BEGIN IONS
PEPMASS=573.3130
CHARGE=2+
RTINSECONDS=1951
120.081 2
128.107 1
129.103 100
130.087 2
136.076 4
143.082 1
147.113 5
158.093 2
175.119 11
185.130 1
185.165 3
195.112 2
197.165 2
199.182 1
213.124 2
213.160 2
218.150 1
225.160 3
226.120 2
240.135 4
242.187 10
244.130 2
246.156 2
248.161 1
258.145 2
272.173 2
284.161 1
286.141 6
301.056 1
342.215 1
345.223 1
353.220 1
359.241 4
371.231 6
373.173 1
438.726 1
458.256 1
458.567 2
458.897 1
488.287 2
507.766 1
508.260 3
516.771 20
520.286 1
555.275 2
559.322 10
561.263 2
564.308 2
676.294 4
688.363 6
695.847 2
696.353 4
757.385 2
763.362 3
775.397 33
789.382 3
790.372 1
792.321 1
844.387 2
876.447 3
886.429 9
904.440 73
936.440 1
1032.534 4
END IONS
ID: LKESEAELAR (99%)
PTMs: none
Elemental formula: C48H84N14O18
Precursor error: +2.3 ppm
Explained intensity: 54%
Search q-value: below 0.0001
Observed mass: 1144.611 Da
Peak identities: y8+ = 904.440, y7+ = 775.397, y9++ = 516.771, y1+ = 175.119, y5+ = 559.322, b2+ = 242.187, y8-H2O+ = 886.429, y6+ = 688.363, b3+ = 371.231, int KE-H2O = 240.135, y3+ = 359.241, y9+ = 1032.534, y9-NH3++ = 508.260, b2-NH3+ = 225.160, y4+ = 488.287, y2+ = 246.156, parent-H2O++ = 564.308, int KE = 258.145, y1-NH3+ = 158.093, y7-H2O+ = 757.385, y9-H2O++ = 507.766, b3-H2O+ = 353.220, int LA = 185.130, y3-NH3+ = 342.215

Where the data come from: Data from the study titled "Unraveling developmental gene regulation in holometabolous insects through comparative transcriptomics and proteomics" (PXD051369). The sample was prepared from Bombyx mori. Sample details: material: whole animal; time: pupa, day 3 post-pupation; stage: pupa. The protease here was trypsin. Acquired on Orbitrap Exploris 480 with HCD.